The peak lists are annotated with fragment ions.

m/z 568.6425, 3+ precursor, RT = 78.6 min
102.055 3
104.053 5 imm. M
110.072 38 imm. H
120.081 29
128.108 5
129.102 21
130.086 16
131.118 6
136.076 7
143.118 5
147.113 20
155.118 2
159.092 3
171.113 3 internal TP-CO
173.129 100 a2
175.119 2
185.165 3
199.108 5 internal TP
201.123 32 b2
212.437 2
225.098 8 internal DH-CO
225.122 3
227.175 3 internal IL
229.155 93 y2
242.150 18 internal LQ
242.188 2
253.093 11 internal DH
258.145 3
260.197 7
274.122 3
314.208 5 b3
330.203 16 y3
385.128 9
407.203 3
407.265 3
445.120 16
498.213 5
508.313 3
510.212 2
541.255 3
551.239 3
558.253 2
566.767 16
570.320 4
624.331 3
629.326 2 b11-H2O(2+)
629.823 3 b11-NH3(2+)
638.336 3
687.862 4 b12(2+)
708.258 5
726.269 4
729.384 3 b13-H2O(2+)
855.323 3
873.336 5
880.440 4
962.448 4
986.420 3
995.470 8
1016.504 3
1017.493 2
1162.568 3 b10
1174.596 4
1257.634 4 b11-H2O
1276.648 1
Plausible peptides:
- SILQMSLDHHIVTPL, 70%
Measured neutral mass: 1702.906 Da

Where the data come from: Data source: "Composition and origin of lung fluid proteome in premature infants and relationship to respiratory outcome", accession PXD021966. The sample material stems from Homo sapiens. Sample details: material: blood plasma; clinical group: intubated premature infant with lung injury. Digestion of the proteins employed trypsin. For these measurements the instrument was Q Exactive and fragmentation was done by HCD.